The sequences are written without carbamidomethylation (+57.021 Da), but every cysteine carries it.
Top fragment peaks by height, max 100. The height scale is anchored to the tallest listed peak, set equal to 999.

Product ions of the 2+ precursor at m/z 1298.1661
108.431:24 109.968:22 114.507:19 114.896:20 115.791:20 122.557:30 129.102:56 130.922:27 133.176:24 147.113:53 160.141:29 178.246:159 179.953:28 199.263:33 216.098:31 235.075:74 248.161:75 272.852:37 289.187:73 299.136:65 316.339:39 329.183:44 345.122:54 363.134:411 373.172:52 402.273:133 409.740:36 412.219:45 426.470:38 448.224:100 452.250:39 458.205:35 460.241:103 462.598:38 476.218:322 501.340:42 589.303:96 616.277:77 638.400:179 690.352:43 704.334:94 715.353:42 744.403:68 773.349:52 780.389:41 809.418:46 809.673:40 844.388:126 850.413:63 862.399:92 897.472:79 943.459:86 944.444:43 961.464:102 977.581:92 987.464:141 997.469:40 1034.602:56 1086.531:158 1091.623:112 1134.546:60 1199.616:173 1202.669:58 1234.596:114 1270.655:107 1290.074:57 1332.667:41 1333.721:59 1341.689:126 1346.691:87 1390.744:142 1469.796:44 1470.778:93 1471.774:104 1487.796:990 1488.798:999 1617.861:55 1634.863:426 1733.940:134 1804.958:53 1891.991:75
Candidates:
#1 M[Oxidation]SQLLDSAVFPGNQGGPLEHVIAAK (prob. 99%)
Molecular formula: C114H183N31O36S; Matched intensity: 72%; Organism: Prevotella intermedia; Precursor neutral mass: 2594.318 Da
Matched peaks:
- 129.102: y1-H2O
- 147.113: y1
- 216.098: internal SQ
- 235.075: b2
- 289.187: y3
- 299.136: b3-CH4SO
- 329.183: internal SQL
- 345.122: b3-H2O
- 363.134: b3
- 373.172: internal DSAV
- 402.273: y4
- 412.219: b4-CH4SO
- 448.224: a4
- 458.205: b4-H2O
- 476.218: b4
- 501.340: y5
- 589.303: b5
- 638.400: y6
- 704.334: b6
- 744.403: y15++
- 773.349: b7-H2O
- 809.418: y16-NH3++
- 844.388: b8-H2O
- 862.399: b8
- 897.472: b9-CH4SO
- 943.459: b9-H2O
- 944.444: b9-NH3
- 961.464: b9
- 977.581: y9
- 1034.602: y10
- 1091.623: y11
- 1333.721: y13
- 1390.744: y14
- 1469.796: y15-H2O
- 1470.778: y15-NH3
- 1471.774: y15-NH3 isotope
- 1487.796: y15
- 1488.798: y15 isotope
- 1634.863: y16
- 1733.940: y17
- 1804.958: y18
- 1891.991: y19

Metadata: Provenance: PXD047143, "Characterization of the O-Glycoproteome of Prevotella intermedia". The biological source of the sample is Prevotella intermedia ATCC 25611 = DSM 20706. The sample: strain: ATCC 25611. Proteins were digested with trypsin. The mass spectrometer used for acquisition was Orbitrap Fusion Lumos.